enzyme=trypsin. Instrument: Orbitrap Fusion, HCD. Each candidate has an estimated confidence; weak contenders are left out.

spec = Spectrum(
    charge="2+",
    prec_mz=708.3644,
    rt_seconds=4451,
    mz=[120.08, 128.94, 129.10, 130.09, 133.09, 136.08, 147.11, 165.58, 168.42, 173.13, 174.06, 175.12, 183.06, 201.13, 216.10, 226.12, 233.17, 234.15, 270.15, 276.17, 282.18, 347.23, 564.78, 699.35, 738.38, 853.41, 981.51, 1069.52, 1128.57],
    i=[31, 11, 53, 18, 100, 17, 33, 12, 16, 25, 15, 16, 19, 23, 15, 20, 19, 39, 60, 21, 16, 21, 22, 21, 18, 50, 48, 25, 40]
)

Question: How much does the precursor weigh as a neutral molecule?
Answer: It comes to 1414.714 Da, via (m/z − 1.00728) × 2.

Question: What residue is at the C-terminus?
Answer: K (lysine).

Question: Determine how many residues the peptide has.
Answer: The peptide has 12 residues.

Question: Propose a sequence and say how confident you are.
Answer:
  SSIFKDFEDLSK [confident, 99%]

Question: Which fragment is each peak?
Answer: 120.08 imm(F) | 129.10 y_1-H2O | 130.09 y_1-NH3 | 147.11 y_1 | 173.13 SI-CO internal | 201.13 SI internal | 234.15 y_2 | 270.15 b_3-H2O | 276.17 FK internal | 347.23 y_3 | 564.78 y_9²⁺ | 699.35 precursor-H2O²⁺ | 738.38 y_6 | 853.41 y_7 | 981.51 y_8 | 1128.57 y_9

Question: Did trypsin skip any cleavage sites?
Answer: Yes; the enzyme missed 1, after K5.

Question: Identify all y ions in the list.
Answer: y1, y2, y3, y6, y7, y8 and y9.

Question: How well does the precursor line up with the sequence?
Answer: Theoretical m/z = 708.3563, thus error = +11.5 ppm.